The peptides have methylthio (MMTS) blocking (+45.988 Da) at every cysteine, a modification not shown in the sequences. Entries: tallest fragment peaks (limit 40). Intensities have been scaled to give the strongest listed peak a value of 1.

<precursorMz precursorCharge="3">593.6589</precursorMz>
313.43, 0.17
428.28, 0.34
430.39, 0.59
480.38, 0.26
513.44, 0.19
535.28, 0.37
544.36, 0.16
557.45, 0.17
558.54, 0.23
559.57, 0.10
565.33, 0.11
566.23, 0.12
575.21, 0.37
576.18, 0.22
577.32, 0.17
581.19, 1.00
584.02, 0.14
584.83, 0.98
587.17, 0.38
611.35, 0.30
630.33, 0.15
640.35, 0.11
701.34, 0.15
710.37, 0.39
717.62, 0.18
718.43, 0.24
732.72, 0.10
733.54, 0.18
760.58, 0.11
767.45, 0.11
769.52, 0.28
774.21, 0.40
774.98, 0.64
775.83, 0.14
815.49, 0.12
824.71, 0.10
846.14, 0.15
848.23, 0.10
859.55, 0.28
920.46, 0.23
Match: LSEPLAVPLPPEVICR (60%)
Interpreted peaks: 859.55 y7; 430.39 y7^2; 535.28 y9^2; 584.83 y10^2; 611.35 b6; 710.37 b7; 920.46 b9

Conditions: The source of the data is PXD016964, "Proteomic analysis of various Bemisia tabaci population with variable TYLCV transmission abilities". Species: Bemisia tabaci. Experimental condition: material: whole adult insects; medium: cotton seedlings. The digest was prepared with trypsin. Acquisition was done on LTQ Orbitrap Velos. The fragment scans are low resolution (about ±0.5 m/z).